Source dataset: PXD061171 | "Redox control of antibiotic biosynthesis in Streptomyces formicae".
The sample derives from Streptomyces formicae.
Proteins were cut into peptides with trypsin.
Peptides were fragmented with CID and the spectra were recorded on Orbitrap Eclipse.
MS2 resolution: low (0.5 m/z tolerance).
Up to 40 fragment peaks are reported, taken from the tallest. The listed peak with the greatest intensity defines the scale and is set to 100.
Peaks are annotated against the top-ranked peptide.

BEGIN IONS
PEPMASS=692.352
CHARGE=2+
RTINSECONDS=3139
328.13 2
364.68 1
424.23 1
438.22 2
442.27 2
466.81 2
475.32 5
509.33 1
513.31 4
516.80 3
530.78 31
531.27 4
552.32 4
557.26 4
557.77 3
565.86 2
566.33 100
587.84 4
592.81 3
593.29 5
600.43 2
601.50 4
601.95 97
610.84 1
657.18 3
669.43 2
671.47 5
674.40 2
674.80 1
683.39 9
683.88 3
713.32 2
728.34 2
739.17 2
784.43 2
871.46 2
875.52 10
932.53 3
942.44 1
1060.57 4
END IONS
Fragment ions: 566.33 [b9++]; 601.95 [b10++]; 530.78 [b8++]; 875.52 [b6]; 683.39 [p-H2O++]; 671.47 [b4]; 1060.57 [b8]; 513.31 [b2]; 932.53 [b7]; 600.43 [b3]; 442.27 [b1]
Matches:
#1 [TMTpro]-HASAGFGQAAY (prob. 0.99)
Modifications: a TMTpro tag on the N-terminus
Theoretical neutral mass: 1382.6904 Da
Explained intensity: 78%
Bonds covered: 9 of 10
Taxon: Streptomyces formicae
Observed mass: 1382.689 Da
Peptide ends: one end was not made by the enzyme
Residues the ladder does not order: G5-F6